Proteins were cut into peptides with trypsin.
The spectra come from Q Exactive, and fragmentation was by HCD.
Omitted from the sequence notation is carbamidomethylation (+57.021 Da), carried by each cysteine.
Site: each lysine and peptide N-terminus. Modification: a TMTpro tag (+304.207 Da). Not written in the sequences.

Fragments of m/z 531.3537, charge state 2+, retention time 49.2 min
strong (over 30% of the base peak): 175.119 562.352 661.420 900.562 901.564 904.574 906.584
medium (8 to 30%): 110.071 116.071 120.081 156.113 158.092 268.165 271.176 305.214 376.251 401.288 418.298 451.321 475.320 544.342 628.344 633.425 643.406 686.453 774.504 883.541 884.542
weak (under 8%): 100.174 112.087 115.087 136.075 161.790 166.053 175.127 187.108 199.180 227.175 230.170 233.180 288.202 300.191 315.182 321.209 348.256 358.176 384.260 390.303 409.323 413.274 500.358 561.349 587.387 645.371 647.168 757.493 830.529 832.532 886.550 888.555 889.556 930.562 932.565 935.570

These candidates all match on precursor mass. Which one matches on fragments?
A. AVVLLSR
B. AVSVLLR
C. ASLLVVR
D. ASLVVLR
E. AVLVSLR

Answer: B

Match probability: 0.99
Annotated peaks:
mz,ion
175.119,y1
661.420,b4
562.352,b3
774.504,b5
475.320,b2
376.251,b1
271.176,y2-NH3
544.342,b3-H2O
158.092,y1-NH3
305.214,cleaved tag
643.406,b4-H2O
686.453,y6
633.425,a4
401.288,y3
384.260,y3-NH3
587.387,y5
300.191,int SVL
288.202,y2
348.256,a1
112.087,imm R-NH3
413.274,int SVLL
500.358,y4